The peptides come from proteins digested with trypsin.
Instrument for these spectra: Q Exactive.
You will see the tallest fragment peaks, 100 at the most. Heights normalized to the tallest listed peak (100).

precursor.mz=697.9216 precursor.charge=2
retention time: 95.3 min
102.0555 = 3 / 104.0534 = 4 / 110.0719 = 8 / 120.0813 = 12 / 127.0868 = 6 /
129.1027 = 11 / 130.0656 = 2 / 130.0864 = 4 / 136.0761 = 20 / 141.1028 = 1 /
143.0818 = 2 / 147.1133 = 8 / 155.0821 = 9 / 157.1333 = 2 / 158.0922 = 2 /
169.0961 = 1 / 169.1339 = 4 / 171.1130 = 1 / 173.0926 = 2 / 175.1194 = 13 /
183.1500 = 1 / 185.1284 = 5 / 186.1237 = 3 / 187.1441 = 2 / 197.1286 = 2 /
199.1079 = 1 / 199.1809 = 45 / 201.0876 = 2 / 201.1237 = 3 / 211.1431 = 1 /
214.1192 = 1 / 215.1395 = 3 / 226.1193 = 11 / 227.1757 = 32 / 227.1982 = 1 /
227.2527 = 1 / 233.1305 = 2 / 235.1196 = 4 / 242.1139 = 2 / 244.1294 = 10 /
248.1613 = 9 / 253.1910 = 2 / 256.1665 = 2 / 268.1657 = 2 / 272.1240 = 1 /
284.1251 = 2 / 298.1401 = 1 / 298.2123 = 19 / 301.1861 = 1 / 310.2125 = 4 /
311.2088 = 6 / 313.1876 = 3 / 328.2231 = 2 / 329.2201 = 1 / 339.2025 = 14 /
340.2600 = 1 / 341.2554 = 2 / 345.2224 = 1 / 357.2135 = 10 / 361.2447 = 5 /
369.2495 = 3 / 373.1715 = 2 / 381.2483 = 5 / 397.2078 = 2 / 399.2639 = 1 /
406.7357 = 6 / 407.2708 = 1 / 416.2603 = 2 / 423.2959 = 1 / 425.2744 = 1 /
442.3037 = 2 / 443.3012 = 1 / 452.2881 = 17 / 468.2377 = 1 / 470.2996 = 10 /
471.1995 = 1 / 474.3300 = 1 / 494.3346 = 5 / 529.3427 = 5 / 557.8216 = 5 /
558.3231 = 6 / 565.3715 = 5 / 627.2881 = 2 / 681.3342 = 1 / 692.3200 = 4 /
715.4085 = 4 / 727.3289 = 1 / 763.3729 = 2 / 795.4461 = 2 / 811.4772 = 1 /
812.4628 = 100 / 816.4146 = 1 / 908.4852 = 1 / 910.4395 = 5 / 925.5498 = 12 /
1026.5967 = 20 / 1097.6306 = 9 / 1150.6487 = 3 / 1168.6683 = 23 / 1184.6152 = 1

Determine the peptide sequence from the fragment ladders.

Neutral mass 1393.829 Da (precursor m/z 697.9216, 2+).

With water plus a proton (19.018) as the starting point, the y ladder from the C-terminus reads:
y1 175.1194: +156.1016 = R
y3 345.2224: +170.1030 = a gap, perhaps A + V, or G + L/I
y4 416.2603: +71.0379 = A
y5 529.3427: +113.0824 = L/I
y ion 715.4085: +186.0658 = a gap, perhaps W, or A + D, or E + G
y ion 812.4628: +97.0543 = P
y ion 925.5498: +113.0870 = L/I
y ion 1026.5967: +101.0469 = T
y ion 1097.6306: +71.0339 = A
y ion 1168.6683: +71.0377 = A
Last y -> MH+ (whole peptide): 226.17 = a mass that would fit L/I + L/I

b series, N-terminal residue first, counted from a proton (1.007):
b2 227.1757: +226.1684 = a mass that would fit L/I + L/I
b3 298.2123: +71.0366 = A
b4 369.2495: +71.0372 = A
b5 470.2996: +101.0501 = T

These singly charged ions give only part of the sequence: {226.1684}AATLP{186.0658}LA{170.1030}R. L stands for leucine or isoleucine, which have the same mass.

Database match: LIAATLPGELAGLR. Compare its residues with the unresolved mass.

The gap of 226.1684 is LI, calculated 226.168.
The gap of 186.0658 is GE, calculated 186.064.
The gap of 170.1030 is GL, calculated 170.106.
Peptide mass: 1393.829 Da (calculated).

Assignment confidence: 0.99
Matched peaks: 102.0555 (imm(E)) | 127.0868 (internal PG-CO) | 143.0818 (internal AA) | 155.0821 (internal PG) | 157.1333 (internal IA-CO) | 158.0922 (y1-NH3+) | 171.1130 (internal GL) | 173.0926 (internal AT) | 175.1194 (y1+) | 183.1500 (internal LP-CO) | 185.1284 (internal IA) | 187.1441 (internal TL-CO) | 197.1286 (internal TL-H2O) | 199.1809 (a2+) | 211.1431 (internal LP) | 215.1395 (internal TL) | 226.1193 (internal AAT-H2O) | 227.1757 (b2+) | 244.1294 (internal AAT) | 256.1665 (internal IAA) | 268.1657 (internal LPG) | 284.1251 (internal PGE) | 298.2123 (b3+) | 341.2554 (a4+) | 345.2224 (y3+) | 357.2135 (internal IAAT) | 369.2495 (b4+) | 397.2078 (internal LPGE) | 406.7357 (y8++) | 416.2603 (y4+) | 442.3037 (a5+) | 452.2881 (b5-H2O+) | 470.2996 (b5+) | 529.3427 (y5+) | 565.3715 (b6-H2O+) | 715.4085 (y7+) | 795.4461 (y8-NH3+) | 812.4628 (y8+) | 925.5498 (y9+) | 1026.5967 (y10+) | 1097.6306 (y11+) | 1150.6487 (y12-H2O+) | 1168.6683 (y12+)